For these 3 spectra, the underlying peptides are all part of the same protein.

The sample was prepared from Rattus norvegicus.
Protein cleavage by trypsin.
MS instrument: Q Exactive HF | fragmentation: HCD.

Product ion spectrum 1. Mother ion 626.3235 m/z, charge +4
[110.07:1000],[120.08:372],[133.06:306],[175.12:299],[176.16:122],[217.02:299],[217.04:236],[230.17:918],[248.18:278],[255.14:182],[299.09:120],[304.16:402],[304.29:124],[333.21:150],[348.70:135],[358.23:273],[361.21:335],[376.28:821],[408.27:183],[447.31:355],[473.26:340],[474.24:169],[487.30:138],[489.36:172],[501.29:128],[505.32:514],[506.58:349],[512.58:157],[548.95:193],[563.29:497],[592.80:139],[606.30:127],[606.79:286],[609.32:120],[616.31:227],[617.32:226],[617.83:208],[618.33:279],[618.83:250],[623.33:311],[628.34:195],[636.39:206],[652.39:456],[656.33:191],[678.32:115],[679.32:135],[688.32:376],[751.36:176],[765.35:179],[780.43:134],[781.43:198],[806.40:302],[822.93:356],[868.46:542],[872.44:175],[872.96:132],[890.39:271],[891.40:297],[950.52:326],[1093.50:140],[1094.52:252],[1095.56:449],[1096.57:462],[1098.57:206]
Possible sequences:
1. [TMT6plex]-EYTHSEVHVHSVSEFEK[TMT6plex] (prob. 99%)
Peak assignments:
110.07,immonium H
230.17,cleaved tag
376.28,y1
868.46,y5
505.32,y2
652.39,y3
120.08,immonium F
950.52,y6-NH3
623.33,b3
606.79,b8++
781.43,y4
656.33,b9++
512.58,b11+++
487.30,y2-H2O

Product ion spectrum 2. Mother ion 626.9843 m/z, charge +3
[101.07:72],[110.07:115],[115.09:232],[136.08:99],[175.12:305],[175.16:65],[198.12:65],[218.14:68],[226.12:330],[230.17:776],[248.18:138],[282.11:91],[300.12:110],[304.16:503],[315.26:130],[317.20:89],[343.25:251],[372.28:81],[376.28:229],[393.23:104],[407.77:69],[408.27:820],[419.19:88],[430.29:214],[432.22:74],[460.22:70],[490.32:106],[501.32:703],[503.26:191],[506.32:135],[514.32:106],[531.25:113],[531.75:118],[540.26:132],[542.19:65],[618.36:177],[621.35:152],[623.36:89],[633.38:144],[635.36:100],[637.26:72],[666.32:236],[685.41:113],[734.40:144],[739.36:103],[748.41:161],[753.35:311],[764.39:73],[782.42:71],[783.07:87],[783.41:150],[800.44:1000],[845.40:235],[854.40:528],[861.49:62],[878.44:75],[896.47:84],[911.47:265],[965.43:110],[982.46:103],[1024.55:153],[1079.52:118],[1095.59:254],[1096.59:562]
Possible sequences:
1. [TMT6plex]-SLAPSDPQTSYAQER (prob. 99%)
Peak assignments:
800.44,b6
230.17,cleaved tag
501.32,b3
854.40,y7
304.16,y2
226.12,internal PQ
753.35,y6
175.12,y1
666.32,y5
430.29,b2
503.26,y4
540.26,y9++
531.75,y9-NH3++
1079.52,y9
685.41,b5
531.25,y9-H2O++
965.43,y8-NH3
300.12,internal PSD
982.46,y8
136.08,immonium Y
282.11,internal PSD-H2O
317.20,b1
419.19,y7-NH3++
432.22,y3
101.07,immonium Q
782.42,b6-H2O
198.12,internal PQ-CO

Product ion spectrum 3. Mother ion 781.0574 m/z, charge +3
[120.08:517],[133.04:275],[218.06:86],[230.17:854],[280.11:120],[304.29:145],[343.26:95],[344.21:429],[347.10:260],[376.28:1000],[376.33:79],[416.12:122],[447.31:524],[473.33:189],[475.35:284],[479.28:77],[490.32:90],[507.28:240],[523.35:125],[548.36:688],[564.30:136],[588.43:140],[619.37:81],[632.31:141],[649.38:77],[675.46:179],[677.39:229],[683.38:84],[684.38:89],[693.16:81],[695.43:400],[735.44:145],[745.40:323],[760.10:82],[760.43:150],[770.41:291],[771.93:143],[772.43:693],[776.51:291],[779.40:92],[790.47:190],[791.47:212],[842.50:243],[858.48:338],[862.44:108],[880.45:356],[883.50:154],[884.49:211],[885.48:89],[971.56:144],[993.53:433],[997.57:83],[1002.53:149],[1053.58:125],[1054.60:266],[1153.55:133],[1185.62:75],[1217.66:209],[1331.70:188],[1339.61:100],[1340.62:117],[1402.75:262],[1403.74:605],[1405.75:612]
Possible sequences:
1. [TMT6plex]-LFEC[Carbamidomethyl]TIC[Carbamidomethyl]GEC[Carbamidomethyl]FFTAK[TMT6plex] (prob. 99%)
Peak assignments:
376.28,y1
230.17,cleaved tag
548.36,y3
447.31,y2
120.08,immonium F
993.53,b6
695.43,y4
880.45,b5
133.04,immonium C(cam)
347.10,internal C[Carbamidomethyl]GE
842.50,y5
1002.53,y6
1153.55,b7
1340.62,b9 iso1
862.44,b5-H2O
1339.61,b9
343.26,b1
779.40,b4
490.32,b2
619.37,b3
Probable second peptide in the scan: [TMT6plex]-NYGLLSC[Carbamidomethyl]FK[TMT6plex], 2+, precursor 780.44. Ions: b2 507.28, y2 523.35, b3 564.30, b4 677.39, y3 683.38, y4 770.41, b5 790.47, y5 883.50

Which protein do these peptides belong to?
Paternally-expressed gene 3 protein (Peg3, A0A8I5Y6D0).